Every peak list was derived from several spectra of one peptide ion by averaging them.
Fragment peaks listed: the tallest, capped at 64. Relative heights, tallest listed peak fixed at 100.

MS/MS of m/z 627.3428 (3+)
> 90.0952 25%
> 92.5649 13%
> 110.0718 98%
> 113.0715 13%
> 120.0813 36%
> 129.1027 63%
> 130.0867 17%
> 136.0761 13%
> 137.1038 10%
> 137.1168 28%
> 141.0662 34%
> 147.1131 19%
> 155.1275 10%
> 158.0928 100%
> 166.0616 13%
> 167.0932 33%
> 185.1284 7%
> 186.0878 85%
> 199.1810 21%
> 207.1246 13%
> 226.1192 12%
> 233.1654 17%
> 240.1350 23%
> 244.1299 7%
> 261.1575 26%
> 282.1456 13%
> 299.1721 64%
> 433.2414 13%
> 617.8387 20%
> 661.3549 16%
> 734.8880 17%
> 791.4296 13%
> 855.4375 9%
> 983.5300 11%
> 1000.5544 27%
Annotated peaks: 147.1131 is y1+ +K, 261.1575 is y2+ +N, 433.2414 is y4+ +AT, 1000.5544 is y9+, 617.8387 is y11++ +PH, 661.3549 is y12++ +S, 734.8880 is y13++ +F, 791.4296 is y14++ +I, 186.0878 is b2+ +NA, 299.1721 is b3+ +I, 129.1027 is y1-H2O+, 130.0867 is y1-NH3+, 244.1299 is y2-NH3+, 983.5300 is y9-NH3+, 282.1456 is b3-NH3+, 158.0928 is a2+, 185.1284 is AI internal, 110.0718 is imm(H), 120.0813 is imm(F)
Matches: {"NAIIFSPHPRAKDATNK": 0.99}
Modifications: none; Formula: C83H134N26O24; Source protein: Bifunctional aldehyde-alcohol dehydrogenase AdhE (adhE, P0A9Q7); Protein's organism: Escherichia coli; Order not shown by the fragments: N1-A2, P7-H8, P9-D13, A14-T15

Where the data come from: In terms of species, the sample is from Escherichia coli. The data were collected using HCD fragmentation.